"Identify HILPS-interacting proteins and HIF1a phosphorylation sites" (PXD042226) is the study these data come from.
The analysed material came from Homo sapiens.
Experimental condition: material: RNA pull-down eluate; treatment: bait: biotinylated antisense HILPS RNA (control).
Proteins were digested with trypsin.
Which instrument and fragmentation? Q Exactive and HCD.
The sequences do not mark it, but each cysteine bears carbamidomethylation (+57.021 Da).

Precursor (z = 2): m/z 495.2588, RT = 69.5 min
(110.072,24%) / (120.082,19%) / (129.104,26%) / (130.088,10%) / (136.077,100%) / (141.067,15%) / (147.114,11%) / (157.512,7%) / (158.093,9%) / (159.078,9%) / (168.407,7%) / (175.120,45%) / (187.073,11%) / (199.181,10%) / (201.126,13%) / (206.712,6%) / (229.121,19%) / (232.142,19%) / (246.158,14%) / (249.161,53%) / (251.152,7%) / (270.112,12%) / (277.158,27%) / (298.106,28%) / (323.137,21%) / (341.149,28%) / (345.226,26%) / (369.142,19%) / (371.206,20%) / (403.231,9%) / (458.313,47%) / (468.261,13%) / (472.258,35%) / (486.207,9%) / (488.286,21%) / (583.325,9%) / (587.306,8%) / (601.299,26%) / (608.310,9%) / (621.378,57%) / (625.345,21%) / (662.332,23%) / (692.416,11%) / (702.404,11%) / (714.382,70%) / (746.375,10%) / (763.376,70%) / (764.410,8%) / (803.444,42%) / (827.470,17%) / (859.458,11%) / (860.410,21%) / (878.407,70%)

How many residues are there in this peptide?
It has 9 residues.

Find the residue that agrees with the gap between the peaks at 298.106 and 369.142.
Gap: 71.036 | Match: alanine (A) | Residue mass: 71.037

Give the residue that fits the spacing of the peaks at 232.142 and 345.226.
The difference is 113.084, which corresponds to leucine or isoleucine (L/I), residue mass 113.084.

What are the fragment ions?
imm Y at 136.077, y1-NH3 at 158.093, a2 at 159.078, y1 at 175.120, b2 at 187.073, y2 at 232.142, a3 at 270.112, b3 at 298.106, a4 at 341.149, y3 at 345.226, b4 at 369.142, y4 at 458.313, y5 at 621.378, y6 at 692.416, y7 at 803.444

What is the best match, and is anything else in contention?
ADE(-18.01)AYLIGR
Certainty: 0.90

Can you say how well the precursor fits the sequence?
We calculate m/z 495.2562, so the error is +5.3 ppm.